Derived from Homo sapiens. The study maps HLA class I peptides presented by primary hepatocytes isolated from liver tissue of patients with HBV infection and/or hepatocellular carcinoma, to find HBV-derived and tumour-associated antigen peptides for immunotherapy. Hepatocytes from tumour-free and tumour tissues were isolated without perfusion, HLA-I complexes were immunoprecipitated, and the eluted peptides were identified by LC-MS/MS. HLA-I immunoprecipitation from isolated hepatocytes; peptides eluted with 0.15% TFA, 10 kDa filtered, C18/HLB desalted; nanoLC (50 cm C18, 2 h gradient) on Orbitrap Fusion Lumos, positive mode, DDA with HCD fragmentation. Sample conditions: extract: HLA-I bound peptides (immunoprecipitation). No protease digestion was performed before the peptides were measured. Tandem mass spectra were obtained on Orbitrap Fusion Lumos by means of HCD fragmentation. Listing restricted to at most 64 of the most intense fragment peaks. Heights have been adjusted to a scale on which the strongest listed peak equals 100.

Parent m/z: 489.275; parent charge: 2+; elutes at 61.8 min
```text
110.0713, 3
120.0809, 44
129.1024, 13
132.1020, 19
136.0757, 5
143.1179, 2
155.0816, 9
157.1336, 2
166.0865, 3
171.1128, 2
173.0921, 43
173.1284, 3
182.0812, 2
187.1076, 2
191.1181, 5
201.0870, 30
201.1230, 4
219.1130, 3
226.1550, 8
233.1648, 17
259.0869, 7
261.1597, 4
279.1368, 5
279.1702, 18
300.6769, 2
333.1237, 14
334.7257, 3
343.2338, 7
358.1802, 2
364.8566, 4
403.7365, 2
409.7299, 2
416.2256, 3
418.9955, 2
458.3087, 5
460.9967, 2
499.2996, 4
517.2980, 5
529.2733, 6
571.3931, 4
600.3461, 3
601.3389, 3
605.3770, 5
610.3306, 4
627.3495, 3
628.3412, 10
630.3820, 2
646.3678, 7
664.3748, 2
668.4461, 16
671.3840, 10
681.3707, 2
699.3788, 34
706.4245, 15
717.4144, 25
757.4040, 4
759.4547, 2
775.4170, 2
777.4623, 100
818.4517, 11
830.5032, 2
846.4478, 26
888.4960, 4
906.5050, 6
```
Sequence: AEATRVAFL
Probability: 99%
Elemental formula: C44H72N12O13
Monoisotopic mass: 976.5342 Da
Bonds covered: 8 of 8
Organism: Homo sapiens
Observed mass: 976.535 Da
Peaks accounted for: y1 = 132.10, y2 = 279.17, y5 = 605.38, y6 = 706.42, y7 = 777.46, y8 = 906.51, b2 = 201.09, b5 = 529.27, b6 = 628.34, b7 = 699.38, b8 = 846.45, y2-H2O = 261.16, y7-H2O = 759.45, y8-H2O = 888.50, b6-H2O = 610.33, b7-H2O = 681.37, a2 = 173.09, a6 = 600.35, a7 = 671.38, a8 = 818.45, VA-CO internal = 143.12, VA internal = 171.11, AF-CO internal = 191.12, AF internal = 219.11, imm F = 120.08